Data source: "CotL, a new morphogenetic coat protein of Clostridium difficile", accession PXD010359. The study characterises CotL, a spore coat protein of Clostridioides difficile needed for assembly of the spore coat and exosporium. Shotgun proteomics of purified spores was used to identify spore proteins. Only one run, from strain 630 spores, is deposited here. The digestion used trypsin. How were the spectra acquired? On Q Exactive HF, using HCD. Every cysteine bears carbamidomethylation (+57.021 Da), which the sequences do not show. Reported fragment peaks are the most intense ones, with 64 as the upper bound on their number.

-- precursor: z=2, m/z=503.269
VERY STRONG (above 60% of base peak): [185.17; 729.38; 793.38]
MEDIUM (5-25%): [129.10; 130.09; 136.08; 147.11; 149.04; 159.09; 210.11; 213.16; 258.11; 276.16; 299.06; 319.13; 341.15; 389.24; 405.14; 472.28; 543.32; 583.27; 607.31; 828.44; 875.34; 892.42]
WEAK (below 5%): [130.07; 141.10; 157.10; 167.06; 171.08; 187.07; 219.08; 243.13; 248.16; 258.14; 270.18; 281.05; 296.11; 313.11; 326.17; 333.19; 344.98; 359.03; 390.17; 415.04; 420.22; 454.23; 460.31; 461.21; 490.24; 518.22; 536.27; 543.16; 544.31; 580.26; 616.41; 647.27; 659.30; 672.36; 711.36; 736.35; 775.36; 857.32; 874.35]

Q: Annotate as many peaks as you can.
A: 147.11 y(1) | 276.16 y(2) | 389.24 y(3) | 536.27 y(4) | 607.31 y(5) | 736.35 y(6) | 793.38 y(7) | 213.16 b(2) | 270.18 b(3) | 129.10 y(1)-H2O | 130.09 y(1)-NH3 | 258.14 y(2)-H2O | 472.28 y(4)-CH4SO | 543.32 y(5)-CH4SO | 729.38 y(7)-CH4SO | 775.36 y(7)-H2O | 828.44 y(8)-CH4SO | 185.17 a(2) | 157.10 internal-VG | 187.07 internal-GE | 219.08 internal-AM[+15.9949] | 243.13 internal-LE | 258.11 internal-GEA | 405.14 internal-GEAM[+15.9949] | 461.21 internal-EAM[+15.9949]L

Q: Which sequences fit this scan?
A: IVGEAM[+15.9949]LEK - very strong

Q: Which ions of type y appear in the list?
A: y1, y2, y3, y4, y5, y6 and y7.

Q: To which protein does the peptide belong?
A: (R)-2-hydroxy-4-methylpentanoate CoA-transferase (hadA, Q5U921), residues 291 to 299.